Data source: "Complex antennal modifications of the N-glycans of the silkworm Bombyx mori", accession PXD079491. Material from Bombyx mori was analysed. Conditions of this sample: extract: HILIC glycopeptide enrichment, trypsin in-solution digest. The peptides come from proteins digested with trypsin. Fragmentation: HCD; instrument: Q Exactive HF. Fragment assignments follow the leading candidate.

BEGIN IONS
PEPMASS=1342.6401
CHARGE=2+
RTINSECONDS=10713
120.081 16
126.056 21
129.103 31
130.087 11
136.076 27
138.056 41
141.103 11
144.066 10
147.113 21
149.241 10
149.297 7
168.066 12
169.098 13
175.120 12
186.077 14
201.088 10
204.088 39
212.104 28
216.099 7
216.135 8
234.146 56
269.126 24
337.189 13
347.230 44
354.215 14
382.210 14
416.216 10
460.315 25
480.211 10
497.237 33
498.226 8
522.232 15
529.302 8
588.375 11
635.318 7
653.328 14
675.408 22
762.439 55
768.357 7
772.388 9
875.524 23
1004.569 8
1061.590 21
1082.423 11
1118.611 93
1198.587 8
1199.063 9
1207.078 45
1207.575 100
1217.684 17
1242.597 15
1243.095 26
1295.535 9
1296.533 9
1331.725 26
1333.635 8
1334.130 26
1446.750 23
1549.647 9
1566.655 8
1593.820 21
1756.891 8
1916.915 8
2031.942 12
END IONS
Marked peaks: 120.081 is imm. F, 129.103 is y1-18, 130.087 is y1-17, 136.076 is imm. Y, 141.103 is internal AP-28, 147.113 is y1, 169.098 is internal AP, 201.088 is b2, 212.104 is internal PN, 216.099 is internal SQ, 216.135 is y2-18, 234.146 is y2, 269.126 is internal PNG, 347.230 is y3, 382.210 is internal PNGI, 416.216 is internal ISSQ, 460.315 is y4, 497.237 is internal PNGID, 522.232 is b6-18, 588.375 is y5, 635.318 is b7-18, 653.328 is b7, 675.408 is y6, 762.439 is y7, 768.357 is b8, 875.524 is y8, 1004.569 is y9, 1061.590 is y10, 1118.611 is y11, 1207.078 is y22^2, 1207.575 is y22^2 M+1, 1217.684 is y12, 1242.597 is y23^2, 1243.095 is y23^2 M+1, 1331.725 is y13, 1333.635 is p-18^2, 1334.130 is p-17^2, 1446.750 is y14, 1549.647 is b14-17, 1566.655 is b14, 1593.820 is y15, 1756.891 is y16, 1916.915 is y17, 2031.942 is y18
Likeliest peptide: EAAPNGIDC[+57.0215]YFDNVGGEISSQIISK
Reliability: 0.99
Modifications: carbamidomethylation on C9
Theoretical neutral mass: 2683.2436 Da
Explained intensity: 79%
Bonds covered: 20 of 24
Organism: Bombyx mori
Precursor neutral mass: 2683.266 Da
Residues whose order the peaks leave open: E1-A2, P4-I7